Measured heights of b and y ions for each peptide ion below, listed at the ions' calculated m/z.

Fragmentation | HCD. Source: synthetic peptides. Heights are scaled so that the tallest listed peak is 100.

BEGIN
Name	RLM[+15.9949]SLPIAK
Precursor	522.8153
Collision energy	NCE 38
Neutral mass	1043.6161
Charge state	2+
Peak m/z|Rel. Int.|ion
147.113|55.0|y1
218.150|63.0|y2
252.634|5.0|b4(2+)
270.192|1.0|b2
309.176|17.0|b5(2+)
331.234|3.0|y3
357.702|6.0|b6(2+)
417.228|4.0|b3
428.287|12.0|y4
504.260|41.0|b4
541.371|1.0|y5
617.344|100.0|b5
714.397|2.0|b6
827.481|19.0|b7
898.518|7.0|b8
END

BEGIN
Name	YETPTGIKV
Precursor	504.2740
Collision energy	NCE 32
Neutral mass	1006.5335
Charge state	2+
Peak m/z|Rel. Int.|ion
118.086|6.0|y1
246.181|40.0|y2
293.113|100.0|b2
307.697|17.0|y6(2+)
358.221|8.0|y7(2+)
359.265|4.0|y3
394.161|12.0|b3
416.287|15.0|y4
445.735|2.0|b8(2+)
517.334|14.0|y5
614.387|80.0|y6
649.283|1.0|b6
715.435|90.0|y7
762.367|1.0|b7
844.477|22.0|y8
END

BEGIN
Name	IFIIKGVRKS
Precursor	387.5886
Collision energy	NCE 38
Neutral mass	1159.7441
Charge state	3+
Peak m/z|Rel. Int.|ion
106.050|5.0|y1
234.145|6.0|y2
261.160|36.0|b2
337.719|23.0|y6(2+)
390.246|5.0|y3
394.261|12.0|y7(2+)
450.803|4.0|y8(2+)
489.314|5.0|y4
524.337|3.0|y9(2+)
546.336|100.0|y5
674.431|97.0|y6
787.515|58.0|y7
900.599|3.0|y8
END

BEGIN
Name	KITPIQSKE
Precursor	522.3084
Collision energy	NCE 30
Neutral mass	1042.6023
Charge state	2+
Peak m/z|Rel. Int.|ion
148.060|66.7|y1
242.186|20.5|b2
276.155|11.5|y2
343.234|33.3|b3
351.195|2.6|y6(2+)
363.187|21.8|y3
401.719|5.1|y7(2+)
491.246|14.1|y4
553.371|7.7|b5
604.330|3.8|y5
701.383|78.2|y6
768.461|11.5|b7
802.430|100.0|y7
915.515|32.1|y8
END

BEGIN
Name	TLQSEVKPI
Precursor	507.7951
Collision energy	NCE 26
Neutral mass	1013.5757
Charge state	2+
Peak m/z|Rel. Int.|ion
215.139|71.0|b2
229.155|65.0|y2
343.198|22.0|b3
357.250|36.0|y3
400.729|54.0|y7(2+)
430.230|5.0|b4
442.248|2.0|b8(2+)
456.318|15.0|y4
457.271|8.0|y8(2+)
559.272|9.0|b5
585.361|13.0|y5
658.341|14.0|b6
672.393|79.0|y6
786.436|5.0|b7
800.451|100.0|y7
913.535|2.0|y8
END